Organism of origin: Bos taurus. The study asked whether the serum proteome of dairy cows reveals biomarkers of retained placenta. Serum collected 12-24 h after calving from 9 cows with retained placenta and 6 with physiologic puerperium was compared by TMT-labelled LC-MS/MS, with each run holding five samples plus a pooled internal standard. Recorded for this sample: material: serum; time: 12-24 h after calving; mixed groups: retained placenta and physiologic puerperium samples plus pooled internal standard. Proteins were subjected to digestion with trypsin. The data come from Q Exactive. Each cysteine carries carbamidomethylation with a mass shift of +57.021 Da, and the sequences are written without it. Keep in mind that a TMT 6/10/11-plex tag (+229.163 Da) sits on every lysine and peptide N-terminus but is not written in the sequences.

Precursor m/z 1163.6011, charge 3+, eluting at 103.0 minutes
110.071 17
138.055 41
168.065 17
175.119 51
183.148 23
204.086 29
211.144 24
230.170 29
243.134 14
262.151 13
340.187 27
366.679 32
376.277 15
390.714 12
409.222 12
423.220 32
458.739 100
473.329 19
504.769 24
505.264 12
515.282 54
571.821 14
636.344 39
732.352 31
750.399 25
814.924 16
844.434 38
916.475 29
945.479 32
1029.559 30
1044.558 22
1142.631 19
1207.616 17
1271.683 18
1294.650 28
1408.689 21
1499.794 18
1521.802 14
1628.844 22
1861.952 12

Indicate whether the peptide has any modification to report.
No, there is none to report.

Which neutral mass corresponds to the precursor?
3487.781 Da, the result of (m/z minus 1.00728) times 3.

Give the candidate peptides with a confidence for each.
YSHDIALLELDEPLELNSYVTPICIADR - 0.99

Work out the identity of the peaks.
y1 (175.119); y7 (844.434); y8 (945.479); y9 (1044.558); y10 (1207.616); y11 (1294.650); y12 (1408.689); b4 (732.352); b4 2+ (366.679); b5 2+ (423.220); b6 (916.475); b6 2+ (458.739); b7 (1029.559); b7 2+ (515.282); b8 (1142.631); b8 2+ (571.821); b9 (1271.683); b9 2+ (636.344); b11 (1499.794); b11 2+ (750.399); b12 (1628.844); b12 2+ (814.924); int. PL-CO (183.148); int. PL (211.144); int. LE (243.134); int. EPL (340.187); immonium H (110.071); tag ion (230.170)